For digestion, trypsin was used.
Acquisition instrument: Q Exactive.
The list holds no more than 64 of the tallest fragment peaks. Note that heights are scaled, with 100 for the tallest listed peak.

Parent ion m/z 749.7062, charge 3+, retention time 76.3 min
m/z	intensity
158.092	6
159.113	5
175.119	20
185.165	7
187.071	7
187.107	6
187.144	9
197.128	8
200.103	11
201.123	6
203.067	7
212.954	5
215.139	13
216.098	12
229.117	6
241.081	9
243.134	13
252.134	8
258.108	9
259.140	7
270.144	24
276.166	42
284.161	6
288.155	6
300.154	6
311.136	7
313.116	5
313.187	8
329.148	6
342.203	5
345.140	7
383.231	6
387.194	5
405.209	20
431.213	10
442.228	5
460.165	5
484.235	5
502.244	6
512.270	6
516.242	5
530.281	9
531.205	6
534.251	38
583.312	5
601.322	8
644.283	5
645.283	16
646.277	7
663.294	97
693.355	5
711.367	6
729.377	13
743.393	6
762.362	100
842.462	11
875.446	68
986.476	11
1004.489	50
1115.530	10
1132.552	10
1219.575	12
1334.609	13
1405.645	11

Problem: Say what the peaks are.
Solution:
175.119: y1 +R
276.166: y2 +T
405.209: y3 +E
534.251: y4 +E
663.294: y5 +E
762.362: y6 +V
875.446: y7 +L
1004.489: y8 +E
1132.552: y9 +Q
1219.575: y10 +S
1334.609: y11 +D
1405.645: y12 +A
187.107: b2 +VS
288.155: b3 +T
530.281: b5 +LE
601.322: b6 +A
729.377: b7 +Q
842.462: b8 +L
158.092: y1-NH3
259.140: y2-NH3
516.242: y4-H2O
645.283: y5-H2O
986.476: y8-H2O
1115.530: y9-NH3
270.144: b3-H2O
383.231: b4-H2O
512.270: b5-H2O
583.312: b6-H2O
711.367: b7-H2O
159.113: a2
187.071: AD internal
187.144: TL-CO internal
197.128: TL-H2O internal
200.103: AQ internal
201.123: VE-CO internal
203.067: DS internal
215.139: TL internal
216.098: SQ internal
229.117: VE internal
243.134: LE internal
258.108: QE internal
300.154: LAD internal
311.136: EAQ-H2O internal
313.187: AQL internal
329.148: EAQ internal
342.203: ELV internal
345.140: SQE internal
431.213: STLE internal
442.228: LEAQ internal
460.165: DSQE internal

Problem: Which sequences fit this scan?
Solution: VSTLEAQLADSQELVEEETR, secure, 99%

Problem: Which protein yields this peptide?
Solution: Myosin motor domain-containing protein (DPMN_026642, A0A9D4RDQ0), residues 1203 to 1222.

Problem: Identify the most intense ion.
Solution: m/z 762.362 is assigned as y6, that is, the last 6 residues (VEEETR), charge 1+.